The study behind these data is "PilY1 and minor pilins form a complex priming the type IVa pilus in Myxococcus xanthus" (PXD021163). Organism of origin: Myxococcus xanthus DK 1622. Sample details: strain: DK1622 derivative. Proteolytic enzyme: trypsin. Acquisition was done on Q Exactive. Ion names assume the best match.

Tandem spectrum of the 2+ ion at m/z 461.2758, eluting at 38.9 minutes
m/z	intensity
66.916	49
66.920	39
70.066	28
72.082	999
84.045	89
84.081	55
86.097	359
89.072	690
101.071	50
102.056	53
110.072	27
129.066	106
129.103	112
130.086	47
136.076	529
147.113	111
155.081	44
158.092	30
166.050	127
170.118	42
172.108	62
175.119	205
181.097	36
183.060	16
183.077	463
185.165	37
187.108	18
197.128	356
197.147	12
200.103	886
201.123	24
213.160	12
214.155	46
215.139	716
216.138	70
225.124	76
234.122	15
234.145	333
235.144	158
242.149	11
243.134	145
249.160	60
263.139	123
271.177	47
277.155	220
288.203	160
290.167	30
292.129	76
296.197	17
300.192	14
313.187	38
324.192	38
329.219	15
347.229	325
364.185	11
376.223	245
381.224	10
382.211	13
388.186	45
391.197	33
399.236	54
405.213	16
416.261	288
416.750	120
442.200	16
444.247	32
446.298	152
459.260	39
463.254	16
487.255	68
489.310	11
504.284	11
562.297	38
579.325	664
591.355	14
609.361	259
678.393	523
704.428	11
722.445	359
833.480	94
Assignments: 147.113 = y1 +K | 234.145 = y2 +S | 347.229 = y3 +L | 446.298 = y4 +V | 609.361 = y5 +Y | 722.445 = y6 +I | 200.103 = b2 +AQ | 313.187 = b3 +I | 129.103 = y1-H2O | 130.086 = y1-NH3 | 329.219 = y3-H2O | 215.139 = y4-NH3++ | 591.355 = y5-H2O | 704.428 = y6-H2O | 833.480 = y7-NH3 | 416.750 = y7-H2O++ | 183.077 = b2-NH3 | 172.108 = a2 | 185.165 = int. VL-CO | 201.123 = int. LS | 213.160 = int. VL | 214.155 = int. QI-CO | 235.144 = int. YV-CO | 242.149 = int. QI | 249.160 = int. IY-CO | 263.139 = int. YV | 277.155 = int. IY | 300.192 = int. VLS | 376.223 = int. IYV | 405.213 = int. QIY | 463.254 = int. YVLS | 489.310 = int. IYVL | 504.284 = int. QIYV | 72.082 = imm. V | 84.045 = imm. Q-NH3 | 84.081 = imm. K-NH3 | 86.097 = imm. L/I | 101.071 = imm. Q | 136.076 = imm. Y
Best match: AQIYVLSK
Estimated probability: 99%
PTMs: none
Molecular formula: C43H72N10O12
Theoretical neutral mass: 920.5331 Da
Intensity explained: 62%
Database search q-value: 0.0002
Order not fixed by the main ion series: A1-Q2